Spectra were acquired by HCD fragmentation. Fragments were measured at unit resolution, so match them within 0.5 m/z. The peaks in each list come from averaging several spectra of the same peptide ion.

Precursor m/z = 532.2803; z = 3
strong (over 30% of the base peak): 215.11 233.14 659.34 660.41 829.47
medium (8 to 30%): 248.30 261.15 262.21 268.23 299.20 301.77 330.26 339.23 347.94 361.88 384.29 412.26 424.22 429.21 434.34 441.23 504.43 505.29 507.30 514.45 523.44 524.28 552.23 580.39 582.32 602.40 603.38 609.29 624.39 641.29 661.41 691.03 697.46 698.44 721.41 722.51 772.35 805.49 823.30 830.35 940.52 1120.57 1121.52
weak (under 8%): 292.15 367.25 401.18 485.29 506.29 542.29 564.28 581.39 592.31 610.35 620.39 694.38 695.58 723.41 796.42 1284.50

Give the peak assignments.
y2 +TK at 248.30 | y3 +W at 434.34 | y4 +A at 505.29 | y5 +P at 602.40 | y5^2 at 301.77 | y6 +G at 659.34 | y6^2 at 330.26 | y7 +I at 772.35 | y8 +G at 829.47 | y10 +YQ at 1120.57 | y12^2 +PY at 691.03 | b2 +LT at 215.11 | b7 at 823.30 | b7^2 at 412.26 | y9-17 at 940.52 | b5-18 at 620.39 | y4 M+1 at 506.29 | y6 M+1 at 660.41 | y8 M+1 at 830.35

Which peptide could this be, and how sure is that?
LTPYYQGIGPAWTK
Estimated probability: 99%